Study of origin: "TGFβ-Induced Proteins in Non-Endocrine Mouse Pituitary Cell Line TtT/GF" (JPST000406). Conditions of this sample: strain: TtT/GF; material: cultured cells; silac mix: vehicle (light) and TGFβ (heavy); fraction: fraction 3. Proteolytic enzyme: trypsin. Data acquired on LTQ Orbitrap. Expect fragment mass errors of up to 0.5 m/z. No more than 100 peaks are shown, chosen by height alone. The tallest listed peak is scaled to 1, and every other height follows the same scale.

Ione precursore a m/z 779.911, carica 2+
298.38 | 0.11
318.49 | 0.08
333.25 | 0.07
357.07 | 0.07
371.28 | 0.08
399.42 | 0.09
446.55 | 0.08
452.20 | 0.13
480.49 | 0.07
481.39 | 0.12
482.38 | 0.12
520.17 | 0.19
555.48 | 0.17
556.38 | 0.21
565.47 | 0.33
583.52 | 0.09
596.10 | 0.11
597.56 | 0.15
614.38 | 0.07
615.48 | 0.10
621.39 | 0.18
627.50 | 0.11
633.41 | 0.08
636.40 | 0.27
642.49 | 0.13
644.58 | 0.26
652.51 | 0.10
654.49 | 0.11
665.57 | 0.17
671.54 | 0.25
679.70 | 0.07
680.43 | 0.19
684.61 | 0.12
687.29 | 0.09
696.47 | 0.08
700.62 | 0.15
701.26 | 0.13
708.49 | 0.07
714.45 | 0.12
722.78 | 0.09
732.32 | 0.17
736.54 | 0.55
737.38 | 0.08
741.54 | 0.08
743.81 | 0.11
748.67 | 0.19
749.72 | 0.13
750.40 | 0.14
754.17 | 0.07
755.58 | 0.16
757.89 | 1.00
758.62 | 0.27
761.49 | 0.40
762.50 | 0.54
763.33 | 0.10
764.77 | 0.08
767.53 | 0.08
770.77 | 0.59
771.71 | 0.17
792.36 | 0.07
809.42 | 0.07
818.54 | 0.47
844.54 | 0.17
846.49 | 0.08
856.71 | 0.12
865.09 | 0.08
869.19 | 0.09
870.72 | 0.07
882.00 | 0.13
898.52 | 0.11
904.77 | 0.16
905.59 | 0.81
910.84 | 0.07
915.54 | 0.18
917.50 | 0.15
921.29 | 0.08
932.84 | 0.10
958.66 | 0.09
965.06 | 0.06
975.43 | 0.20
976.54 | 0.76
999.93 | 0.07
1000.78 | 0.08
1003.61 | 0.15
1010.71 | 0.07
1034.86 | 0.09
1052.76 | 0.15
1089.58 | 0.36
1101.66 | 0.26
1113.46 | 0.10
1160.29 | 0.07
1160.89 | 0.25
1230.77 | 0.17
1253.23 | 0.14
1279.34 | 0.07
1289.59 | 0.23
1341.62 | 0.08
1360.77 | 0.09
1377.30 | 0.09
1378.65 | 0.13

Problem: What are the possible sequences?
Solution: TPAEALASFDYIVR[+6.0201]
Confidence in the match: near certain, 99%
Alternative assignments: nothing close

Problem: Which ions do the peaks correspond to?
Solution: 905.59 (y7), 976.54 (y8), 770.77 (precursor-H2O++), 818.54 (y6), 1089.58 (y9), 565.47 (b6-H2O), 671.54 (y5), 1289.59 (y11), 556.38 (y4), 1003.61 (b10), 452.20 (b5-H2O), 1378.65 (b13), 654.49 (b7), 399.42 (b4), 583.52 (b6), 1360.77 (y12), 371.28 (a4), 741.54 (b8)

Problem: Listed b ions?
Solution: b4, b6, b7, b8, b10 and b13.